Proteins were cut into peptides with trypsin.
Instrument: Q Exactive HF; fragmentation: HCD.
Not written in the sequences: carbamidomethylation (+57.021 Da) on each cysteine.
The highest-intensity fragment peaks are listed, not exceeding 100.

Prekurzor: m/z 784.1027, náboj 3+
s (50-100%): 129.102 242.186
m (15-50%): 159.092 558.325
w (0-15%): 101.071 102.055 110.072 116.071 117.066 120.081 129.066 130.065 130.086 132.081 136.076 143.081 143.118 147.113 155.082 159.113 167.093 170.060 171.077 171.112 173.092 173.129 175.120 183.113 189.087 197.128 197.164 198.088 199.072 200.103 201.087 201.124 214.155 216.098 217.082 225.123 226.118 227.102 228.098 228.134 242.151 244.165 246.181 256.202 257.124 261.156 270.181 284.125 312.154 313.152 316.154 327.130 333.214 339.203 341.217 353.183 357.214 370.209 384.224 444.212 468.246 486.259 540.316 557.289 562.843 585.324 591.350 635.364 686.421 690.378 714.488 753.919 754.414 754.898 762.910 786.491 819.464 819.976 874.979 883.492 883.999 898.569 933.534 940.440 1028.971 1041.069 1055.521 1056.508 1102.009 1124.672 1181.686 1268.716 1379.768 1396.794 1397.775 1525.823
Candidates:
1) GVLSEVQLQQSGPELVKPGASVK [0.99]
PTMs: none; Formula: C103H176N28O34; Monoisotopic mass: 2349.2904 Da; Precursor error: -1.7 ppm; Intensity explained: 73%; Bonds covered: 15 of 22; Specificity: one end was not made by the enzyme; Residues the ladder does not order: G1-L3, L8-Q9, P13-E14, L15-V16, P18-A20
Assigned peaks:
147.113 → y1+
246.181 → y2+
333.214 → y3+
558.325 → y6+
686.421 → y7+
898.569 → y9+
1124.672 → y11+
562.843 → y11++
1181.686 → y12+
591.350 → y12++
1268.716 → y13+
1396.794 → y14+
819.464 → y16++
883.492 → y17++
1041.069 → y20++
270.181 → b3+
357.214 → b4+
486.259 → b5+
585.324 → b6+
130.086 → y1-NH3+
540.316 → y6-H2O+
1379.768 → y14-NH3+
690.378 → y14-NH3++
753.919 → y15-H2O++
754.414 → y15-NH3++
874.979 → y17-NH3++
339.203 → b4-H2O+
468.246 → b5-H2O+
129.102 → a2+
242.186 → a3+
129.066 → int. GA
155.082 → int. GP
173.129 → int. LS-CO
183.113 → int. LS-H2O
189.087 → int. SE-CO
198.088 → int. QS-H2O
199.072 → int. SE-H2O
201.124 → int. LS
214.155 → int. QL-CO
216.098 → int. QS
217.082 → int. SE
226.118 → int. PGA
227.102 → int. PE
228.134 → int. VQ
242.151 → int. QL
257.124 → int. QQ
284.125 → int. GPE
313.152 → int. PGAS
341.217 → int. VQL
370.209 → int. QLQ
444.212 → int. SEVQ
101.071 → Imm-Q
102.055 → Imm-E
883.999 → y17++ isotope